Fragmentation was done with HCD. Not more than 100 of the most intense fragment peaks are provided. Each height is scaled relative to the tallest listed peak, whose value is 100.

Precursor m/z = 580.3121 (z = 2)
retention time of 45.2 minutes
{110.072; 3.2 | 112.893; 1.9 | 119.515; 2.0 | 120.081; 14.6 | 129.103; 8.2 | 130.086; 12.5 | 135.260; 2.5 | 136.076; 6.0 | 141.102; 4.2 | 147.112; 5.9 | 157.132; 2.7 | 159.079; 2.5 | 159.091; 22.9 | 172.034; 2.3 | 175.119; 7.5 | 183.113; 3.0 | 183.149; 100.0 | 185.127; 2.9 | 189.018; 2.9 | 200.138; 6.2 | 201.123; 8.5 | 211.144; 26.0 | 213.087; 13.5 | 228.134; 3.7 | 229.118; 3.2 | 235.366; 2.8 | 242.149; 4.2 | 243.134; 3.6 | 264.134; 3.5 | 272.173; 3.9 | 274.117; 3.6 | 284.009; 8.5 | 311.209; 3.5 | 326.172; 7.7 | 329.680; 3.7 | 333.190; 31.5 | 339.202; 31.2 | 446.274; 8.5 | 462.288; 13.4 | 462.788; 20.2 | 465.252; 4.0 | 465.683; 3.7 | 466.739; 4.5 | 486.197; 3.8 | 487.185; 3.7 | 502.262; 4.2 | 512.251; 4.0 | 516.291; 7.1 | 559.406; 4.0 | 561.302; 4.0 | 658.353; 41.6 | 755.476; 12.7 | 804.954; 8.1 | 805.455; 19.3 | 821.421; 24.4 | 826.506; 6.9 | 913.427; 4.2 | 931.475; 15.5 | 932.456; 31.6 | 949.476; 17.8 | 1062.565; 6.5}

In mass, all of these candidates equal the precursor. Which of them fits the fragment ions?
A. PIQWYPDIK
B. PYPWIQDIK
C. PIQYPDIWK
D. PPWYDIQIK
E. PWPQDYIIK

C fits best.

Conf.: high
Peak assignments: y1-H2O at 129.10, y1-NH3 at 130.09, imm(Y) at 136.08, y1 at 147.11, imm(W) at 159.09, a2 at 183.15, internal-DI-CO at 201.12, b2 at 211.14, internal-PD at 213.09, internal-DI at 229.12, internal-IQ at 242.15, a3 at 311.21, internal-PDI at 326.17, y5++ at 329.68, y2 at 333.19, b3 at 339.20, y3 at 446.27, b4 at 502.26, internal-PDIW at 512.25, y4 at 561.30, y5 at 658.35, y6 at 821.42, y7-NH3 at 932.46, y7 at 949.48, y8 at 1062.57